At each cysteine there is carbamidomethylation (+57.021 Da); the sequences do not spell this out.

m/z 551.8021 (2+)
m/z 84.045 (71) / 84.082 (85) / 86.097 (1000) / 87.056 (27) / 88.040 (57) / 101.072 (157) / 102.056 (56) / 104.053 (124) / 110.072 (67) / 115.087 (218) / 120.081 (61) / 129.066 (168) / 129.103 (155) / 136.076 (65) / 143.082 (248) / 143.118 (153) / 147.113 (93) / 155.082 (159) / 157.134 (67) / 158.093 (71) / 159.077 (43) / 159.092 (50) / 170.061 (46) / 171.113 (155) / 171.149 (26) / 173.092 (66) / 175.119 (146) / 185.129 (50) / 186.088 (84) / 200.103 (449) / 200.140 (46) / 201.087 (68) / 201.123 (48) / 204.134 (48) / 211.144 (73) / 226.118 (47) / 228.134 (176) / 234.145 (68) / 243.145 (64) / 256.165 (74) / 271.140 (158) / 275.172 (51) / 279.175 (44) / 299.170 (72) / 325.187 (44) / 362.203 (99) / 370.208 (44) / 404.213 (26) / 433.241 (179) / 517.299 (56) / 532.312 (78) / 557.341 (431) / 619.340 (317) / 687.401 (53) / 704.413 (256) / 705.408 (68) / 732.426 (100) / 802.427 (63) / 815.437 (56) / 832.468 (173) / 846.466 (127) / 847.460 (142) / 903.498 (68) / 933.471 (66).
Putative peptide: GAAAQFPLTAR
P(correct): 99%
Theoretical neutral mass: 1101.5931 Da
Error: -3.1 ppm
Bonds covered: 6 of 10
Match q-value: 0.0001
Protein match: Polynucleotide adenylyltransferase region (Pden_2575, A1B568)
Location: 333-343
Species: Paracoccus denitrificans
Observed mass: 1101.590 Da
Identified fragments: 84.045 imm. Q-17; 86.097 imm. L/I; 101.072 a2; 120.081 imm. F; 129.066 b2; 155.082 internal TA-18; 158.093 y1-17; 173.092 internal TA; 175.119 y1; 200.103 b3; 211.144 internal PL; 243.145 a4; 271.140 b4; 279.175 y5^2+; 557.341 y5; 704.413 y6; 815.437 y7-17; 832.468 y7; 903.498 y8
Probably co-isolated: AALNLSVAGASK (2+), giving 143.082 b2; 147.113 y1; 234.145 y2; 256.165 b3; 362.203 y4; 370.208 b4; 433.241 y5; 532.312 y6; 619.340 y7; 732.426 y8; 846.466 y9

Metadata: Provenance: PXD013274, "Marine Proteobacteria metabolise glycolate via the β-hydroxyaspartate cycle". The sample under study is from Paracoccus denitrificans PD1222. Recorded for this sample: strain: PD1222; material: cells; time: mid-exponential phase; extract: SDS lysate, tryptic peptides (SP3). The digestion used trypsin. Spectra were acquired on Q Exactive.